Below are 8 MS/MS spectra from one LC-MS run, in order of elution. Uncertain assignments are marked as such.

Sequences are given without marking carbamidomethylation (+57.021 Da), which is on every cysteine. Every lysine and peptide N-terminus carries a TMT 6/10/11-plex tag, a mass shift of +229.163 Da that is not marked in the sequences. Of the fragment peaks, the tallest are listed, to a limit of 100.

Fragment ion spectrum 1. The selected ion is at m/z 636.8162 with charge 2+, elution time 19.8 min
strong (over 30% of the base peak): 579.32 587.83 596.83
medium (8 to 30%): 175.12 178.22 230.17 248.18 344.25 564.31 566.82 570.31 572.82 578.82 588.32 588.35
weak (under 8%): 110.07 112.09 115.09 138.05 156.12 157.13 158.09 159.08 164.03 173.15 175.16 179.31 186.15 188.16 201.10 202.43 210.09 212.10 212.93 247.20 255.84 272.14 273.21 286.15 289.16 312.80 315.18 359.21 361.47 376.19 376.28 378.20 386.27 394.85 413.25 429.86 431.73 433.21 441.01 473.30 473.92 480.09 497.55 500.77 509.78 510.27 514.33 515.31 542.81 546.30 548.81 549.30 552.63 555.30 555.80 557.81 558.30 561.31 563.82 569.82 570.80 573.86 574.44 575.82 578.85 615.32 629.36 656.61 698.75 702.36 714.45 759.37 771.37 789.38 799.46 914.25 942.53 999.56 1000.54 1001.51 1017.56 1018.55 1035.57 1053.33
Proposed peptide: RSSS[+79.9663]LGSNR
Match confidence: 0.85
Lower-ranked matches: RSS[+79.9663]SLGSNR, 0.10
Too few site-determining ions to place the modification firmly.
Labelled peaks (first sequence):
immonium R-NH3: 112.09
y1-NH3: 158.09
y1: 175.12
tag ion: 230.17
y2-NH3: 272.14
y2: 289.16
b4-H3PO4²⁺: 315.18
y3: 376.19
b1: 386.27
y4: 433.21
b2: 473.30
b8-H3PO4²⁺: 500.77
y5: 546.30
precursor-H3PO4²⁺: 587.83
y6-H3PO4: 615.32
b4-H3PO4: 629.36
y7-H3PO4: 702.36
y8-H3PO4: 789.38
b6-H3PO4: 799.46
b8-H3PO4: 1000.54

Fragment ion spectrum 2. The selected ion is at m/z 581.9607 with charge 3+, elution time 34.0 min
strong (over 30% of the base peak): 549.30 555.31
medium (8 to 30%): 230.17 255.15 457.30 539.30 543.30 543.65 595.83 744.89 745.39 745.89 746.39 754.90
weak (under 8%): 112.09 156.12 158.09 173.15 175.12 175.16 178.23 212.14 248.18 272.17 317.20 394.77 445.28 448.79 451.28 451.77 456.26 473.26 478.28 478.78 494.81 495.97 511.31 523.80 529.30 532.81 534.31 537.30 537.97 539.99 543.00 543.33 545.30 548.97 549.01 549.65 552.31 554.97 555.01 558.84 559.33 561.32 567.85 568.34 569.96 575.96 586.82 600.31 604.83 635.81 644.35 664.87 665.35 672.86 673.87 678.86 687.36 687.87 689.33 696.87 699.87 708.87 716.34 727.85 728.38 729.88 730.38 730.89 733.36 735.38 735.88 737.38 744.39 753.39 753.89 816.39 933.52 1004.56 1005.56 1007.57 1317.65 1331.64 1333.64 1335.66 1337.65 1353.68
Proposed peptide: SS[+79.9663]SKSEGSPSPR
Match confidence: 0.55
Lower-ranked matches: SSS[+79.9663]KSEGSPSPR, 0.45
Too few site-determining ions to place the modification firmly.
Labelled peaks (first sequence):
immonium R-NH3: 112.09
y1-NH3: 158.09
y1: 175.12
tag ion: 230.17
y2-NH3: 255.15
y2: 272.17
b1: 317.20
y4: 456.26
b3-H3PO4: 473.26
b6-H3PO4²⁺: 523.80
precursor-H3PO4³⁺: 549.30
b7-H3PO4²⁺: 552.31
precursor-H2O³⁺: 575.96
b8-H3PO4²⁺: 595.83
y6: 600.31
b8-H2O²⁺: 635.81
b9-H3PO4²⁺: 644.35
y11-H3PO4²⁺: 665.35
b10-H3PO4²⁺: 687.87
b10-H2O²⁺: 727.85
y8: 816.39

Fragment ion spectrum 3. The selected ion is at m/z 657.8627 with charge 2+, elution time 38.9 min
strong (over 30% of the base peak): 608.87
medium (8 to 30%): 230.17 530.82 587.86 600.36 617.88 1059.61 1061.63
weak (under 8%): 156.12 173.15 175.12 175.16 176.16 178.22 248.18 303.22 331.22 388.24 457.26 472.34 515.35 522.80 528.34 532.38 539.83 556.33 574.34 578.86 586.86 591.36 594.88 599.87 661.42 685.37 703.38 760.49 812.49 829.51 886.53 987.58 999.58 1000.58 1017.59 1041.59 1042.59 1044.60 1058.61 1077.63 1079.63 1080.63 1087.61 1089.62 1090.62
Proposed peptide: TGS[+79.9663]VEKR
Match confidence: 0.99
Labelled peaks:
y1: 175.12
tag ion: 230.17
a1: 303.22
b1: 331.22
b2: 388.24
b3-H3PO4: 457.26
y2-NH3: 515.35
y2: 532.38
b4-H3PO4: 556.33
precursor-H3PO4²⁺: 608.87
y3: 661.42
b5-H3PO4: 685.37
y4: 760.49
y5-H3PO4: 829.51
y6-H3PO4: 886.53

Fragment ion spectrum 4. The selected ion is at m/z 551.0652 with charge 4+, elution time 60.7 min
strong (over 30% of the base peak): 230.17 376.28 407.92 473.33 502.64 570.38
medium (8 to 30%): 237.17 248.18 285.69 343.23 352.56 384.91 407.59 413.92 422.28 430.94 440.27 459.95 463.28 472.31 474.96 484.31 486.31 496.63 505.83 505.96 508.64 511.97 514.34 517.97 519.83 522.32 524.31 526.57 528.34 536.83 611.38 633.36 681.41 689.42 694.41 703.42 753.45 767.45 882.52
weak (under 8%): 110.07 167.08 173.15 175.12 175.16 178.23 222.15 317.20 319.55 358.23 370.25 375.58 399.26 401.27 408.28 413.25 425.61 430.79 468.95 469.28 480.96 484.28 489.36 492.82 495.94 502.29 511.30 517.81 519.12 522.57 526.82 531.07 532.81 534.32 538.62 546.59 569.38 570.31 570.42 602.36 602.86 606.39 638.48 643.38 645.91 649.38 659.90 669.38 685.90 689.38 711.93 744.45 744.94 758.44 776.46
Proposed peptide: GRPSKAPS[+79.9663]PSQPPK
Match confidence: 0.99
Labelled peaks:
b2²⁺: 222.15
tag ion: 230.17
y2²⁺: 237.17
y3²⁺: 285.69
b6³⁺: 352.56
y1: 376.28
b7³⁺: 384.91
y2: 473.33
b5-NH3²⁺: 484.31
b5²⁺: 492.82
b6-NH3²⁺: 519.83
precursor-H3PO4⁴⁺: 526.57
precursor-H3PO4⁴⁺ iso1: 526.82
b6²⁺: 528.34
y3: 570.38
b8-H3PO4²⁺: 611.38
b9-H3PO4²⁺: 659.90
y4-NH3: 681.41
b10-H3PO4²⁺: 703.42
y6: 882.52

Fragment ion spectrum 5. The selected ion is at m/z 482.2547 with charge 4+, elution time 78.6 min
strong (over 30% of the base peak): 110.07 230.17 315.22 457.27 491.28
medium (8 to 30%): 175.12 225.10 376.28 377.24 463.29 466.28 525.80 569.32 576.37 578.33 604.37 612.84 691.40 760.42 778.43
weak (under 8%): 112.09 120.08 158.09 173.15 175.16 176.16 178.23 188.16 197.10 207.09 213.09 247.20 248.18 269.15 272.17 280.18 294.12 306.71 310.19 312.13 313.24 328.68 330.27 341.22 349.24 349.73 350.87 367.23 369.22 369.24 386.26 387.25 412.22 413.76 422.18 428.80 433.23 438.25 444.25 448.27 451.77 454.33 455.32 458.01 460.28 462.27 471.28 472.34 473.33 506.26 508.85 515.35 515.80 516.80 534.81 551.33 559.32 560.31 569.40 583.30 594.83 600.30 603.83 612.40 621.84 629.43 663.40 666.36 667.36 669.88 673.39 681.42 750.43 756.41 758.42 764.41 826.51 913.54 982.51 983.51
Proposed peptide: FNLSSHSQS[+79.9663]PKR
Match confidence: 0.99
Labelled peaks:
immonium H: 110.07
immonium R-NH3: 112.09
immonium F: 120.08
y1-NH3: 158.09
y1: 175.12
int SH-CO: 197.10
int SH-H2O: 207.09
int SH: 225.10
tag ion: 230.17
int SSH-H2O: 294.12
y3-NH3²⁺: 306.71
int SSH: 312.13
y3²⁺: 315.22
a1: 349.24
y4-H3PO4²⁺: 349.73
b1: 377.24
y5-H3PO4²⁺: 413.76
int PK: 455.32
y6-H3PO4²⁺: 457.27
a2: 463.29
b2: 491.28
y6²⁺: 506.26
y2-NH3: 515.35
y7-H3PO4²⁺: 525.80
y8-H3PO4²⁺: 569.32
a3: 576.37
b9-H3PO4²⁺: 600.30
b3: 604.37
y3-NH3: 612.40
y9-H3PO4²⁺: 612.84
y3: 629.43
a4: 663.40
b4-H2O: 673.39
b4: 691.40
a5: 750.43
b5-H2O: 760.42
b5: 778.43
y5-H3PO4: 826.51
y6-H3PO4: 913.54

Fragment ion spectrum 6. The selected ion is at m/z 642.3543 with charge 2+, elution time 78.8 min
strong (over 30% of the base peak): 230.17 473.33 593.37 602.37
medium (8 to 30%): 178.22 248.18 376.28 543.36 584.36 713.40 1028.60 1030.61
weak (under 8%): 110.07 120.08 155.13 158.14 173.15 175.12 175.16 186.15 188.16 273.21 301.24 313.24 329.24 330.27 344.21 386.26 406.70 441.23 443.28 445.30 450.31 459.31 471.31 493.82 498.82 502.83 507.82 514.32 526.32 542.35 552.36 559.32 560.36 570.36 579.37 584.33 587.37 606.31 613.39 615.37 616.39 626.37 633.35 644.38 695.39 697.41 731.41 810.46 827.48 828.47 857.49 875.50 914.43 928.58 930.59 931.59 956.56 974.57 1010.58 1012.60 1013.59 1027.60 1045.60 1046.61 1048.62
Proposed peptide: TAELS[+79.9663]PK
Match confidence: 0.90
Labelled peaks:
tag ion: 230.17
y1: 376.28
y2: 473.33
y3-H3PO4: 542.35
precursor-H3PO4²⁺: 593.37
a4: 616.39
b4-H2O: 626.37
precursor-H2O²⁺: 633.35
b4: 644.38
b5-H3PO4: 713.40
b6-H3PO4: 810.46

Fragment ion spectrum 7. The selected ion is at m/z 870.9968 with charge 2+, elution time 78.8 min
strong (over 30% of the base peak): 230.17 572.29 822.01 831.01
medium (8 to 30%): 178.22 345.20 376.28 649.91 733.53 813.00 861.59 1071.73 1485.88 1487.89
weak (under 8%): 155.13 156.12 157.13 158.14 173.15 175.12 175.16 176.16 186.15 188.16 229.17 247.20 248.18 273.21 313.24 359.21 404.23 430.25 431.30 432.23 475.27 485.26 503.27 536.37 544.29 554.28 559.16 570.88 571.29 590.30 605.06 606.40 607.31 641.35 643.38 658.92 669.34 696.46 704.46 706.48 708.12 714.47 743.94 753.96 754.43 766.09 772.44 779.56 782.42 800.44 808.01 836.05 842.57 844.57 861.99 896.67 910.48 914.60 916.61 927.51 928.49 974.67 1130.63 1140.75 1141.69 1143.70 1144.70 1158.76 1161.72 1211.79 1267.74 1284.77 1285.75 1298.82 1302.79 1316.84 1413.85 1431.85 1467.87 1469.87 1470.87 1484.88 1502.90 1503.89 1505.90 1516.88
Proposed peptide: DSAS[+79.9663]PIQKK
Match confidence: 0.99
Labelled peaks:
tag ion: 230.17
b1: 345.20
y1: 376.28
a2: 404.23
b2: 432.23
a3: 475.27
b3-H2O: 485.26
b3: 503.27
y5²⁺: 536.37
y6-H3PO4²⁺: 570.88
b4-H3PO4: 572.29
y7-H3PO4²⁺: 606.40
y8-H3PO4²⁺: 649.91
b5-H3PO4: 669.34
int PIQK: 696.46
y2: 733.53
b6-H3PO4: 782.42
precursor-H3PO4²⁺: 822.01
y3-NH3: 844.57
y3: 861.59
precursor-H2O²⁺: 861.99
b7-H3PO4: 910.48
y4: 974.67
y5: 1071.73
y6-H3PO4: 1140.75
y7-H3PO4: 1211.79
b8-H3PO4: 1267.74
y8-H3PO4: 1298.82

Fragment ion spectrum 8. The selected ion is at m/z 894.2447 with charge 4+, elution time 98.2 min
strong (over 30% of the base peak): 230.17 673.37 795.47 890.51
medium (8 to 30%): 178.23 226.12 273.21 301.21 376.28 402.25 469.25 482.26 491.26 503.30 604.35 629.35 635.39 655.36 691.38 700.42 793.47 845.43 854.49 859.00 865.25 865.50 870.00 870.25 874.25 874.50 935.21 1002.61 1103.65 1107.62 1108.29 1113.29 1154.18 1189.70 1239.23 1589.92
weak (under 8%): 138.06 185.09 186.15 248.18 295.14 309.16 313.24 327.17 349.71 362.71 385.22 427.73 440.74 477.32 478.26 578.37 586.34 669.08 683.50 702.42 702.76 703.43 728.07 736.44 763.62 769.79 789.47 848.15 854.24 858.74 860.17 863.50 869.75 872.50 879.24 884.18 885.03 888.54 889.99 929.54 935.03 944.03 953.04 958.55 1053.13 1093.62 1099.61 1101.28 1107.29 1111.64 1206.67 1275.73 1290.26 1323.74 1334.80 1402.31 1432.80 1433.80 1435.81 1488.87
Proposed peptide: ATTTSPQT[+79.9663]VATTTGKPSASKPGTGTTK
Match confidence: 0.60
Lower-ranked matches: ATTTS[+79.9663]PQTVATTTGKPSASKPGTGTTK, 0.35
Too few site-determining ions to place the modification firmly.
Labelled peaks (first sequence):
int SP: 185.09
int PQ: 226.12
tag ion: 230.17
a1: 273.21
b1: 301.21
y1: 376.28
b2: 402.25
y2: 477.32
b3: 503.30
y3: 578.37
b4-H2O: 586.34
b4: 604.35
y4: 635.39
b5-H2O: 673.37
b5: 691.38
int PSASK: 700.42
y15³⁺: 702.42
y15³⁺ iso1: 702.76
y10²⁺: 703.43
y5: 736.44
y17³⁺: 769.79
y6: 793.47
y12²⁺: 795.47
precursor-H3PO4⁴⁺: 869.75
precursor-H3PO4⁴⁺ iso1: 870.00
precursor-H3PO4⁴⁺ iso2: 870.25
y7-H2O: 872.50
precursor-NH3⁴⁺: 889.99
y7: 890.51
b15-H3PO4²⁺: 944.03
y14²⁺: 1002.61
y15²⁺: 1053.13
y16²⁺: 1103.65
y17²⁺: 1154.18
y18²⁺: 1189.70
y19²⁺: 1239.23
y9: 1334.80
y12: 1589.92

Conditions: The sample derives from Mus musculus. Sample conditions: strain: mouse embryonic fibroblasts; material: cells; medium: 25 mM glucose medium; extract: Fe-NTA phosphopeptide enrichment; mixed genotypes: IRE1 knockout and IRE1 knockout with IRE1-HA re-expression. Proteins were subjected to digestion with trypsin. For these measurements the instrument was Orbitrap Fusion Lumos and fragmentation was done by HCD.